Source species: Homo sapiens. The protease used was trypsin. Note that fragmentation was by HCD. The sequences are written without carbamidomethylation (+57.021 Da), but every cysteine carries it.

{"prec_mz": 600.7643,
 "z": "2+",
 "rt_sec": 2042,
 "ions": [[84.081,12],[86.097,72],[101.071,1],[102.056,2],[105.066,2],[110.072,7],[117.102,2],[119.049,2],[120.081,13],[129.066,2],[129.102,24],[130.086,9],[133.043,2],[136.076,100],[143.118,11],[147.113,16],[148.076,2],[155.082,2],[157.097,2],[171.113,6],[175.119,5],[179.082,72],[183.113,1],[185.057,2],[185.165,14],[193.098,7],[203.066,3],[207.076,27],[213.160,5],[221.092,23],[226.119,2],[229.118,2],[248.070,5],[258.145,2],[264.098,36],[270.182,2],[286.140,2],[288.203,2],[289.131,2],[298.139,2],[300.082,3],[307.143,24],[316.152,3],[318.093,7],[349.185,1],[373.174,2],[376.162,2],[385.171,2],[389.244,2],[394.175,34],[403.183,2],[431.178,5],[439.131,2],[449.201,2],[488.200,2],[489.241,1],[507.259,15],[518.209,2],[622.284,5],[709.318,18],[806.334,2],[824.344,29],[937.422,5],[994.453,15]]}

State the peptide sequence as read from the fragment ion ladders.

The precursor ion (m/z 600.7643, charge 2+) has a neutral mass of 1199.514 Da.

y series from the C-terminal end, starting value H2O + H+ (19.018):
y1 147.113: +128.095 = K
y2 307.143: +160.030 = C(+57.02)
y3 394.175: +87.032 = S
y4 507.259: +113.084 = L/I
y5 622.284: +115.025 = D
y6 709.318: +87.034 = S
y7 824.344: +115.026 = D
y8 937.422: +113.078 = L/I
y9 994.453: +57.031 = G
Step from the last y ion to MH+: 206.07 = Y with the terminal +43.01

b ladder as read from the N-terminus, with a proton (1.007) as the base:
b1 207.076: +206.069 = Y with the terminal +43.01
b2 264.098: +57.022 = G

For the matched peptide, [Carbamyl]-YGLDSDLSCK, the calculated mass is 1199.513 Da. The ladders do not distinguish L from I.

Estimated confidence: high
Peak annotations:
ion	m/z
imm(K-17)	84.081
imm(L/I)	86.097
y1-18	129.102
y1-17	130.086
imm(C(cam))	133.043
imm(Y)	136.076
GL-28 internal	143.118
y1	147.113
GL internal	171.113
a1	179.082
DS-18 internal	185.057
DS internal	203.066
b1	207.076
LD internal	229.118
SC internal	248.070
b2	264.098
GLD internal	286.140
y2-18	289.131
LDS-18 internal	298.139
DSD-18 internal	300.082
y2	307.143
LDS internal	316.152
DSD internal	318.093
a3	349.185
GLDS internal	373.174
y3-18	376.162
y3	394.175
SDLS internal	403.183
LDSD internal	431.178
y4	507.259
y5	622.284
y6	709.318
y7-18	806.334
y7	824.344
y8	937.422
y9	994.453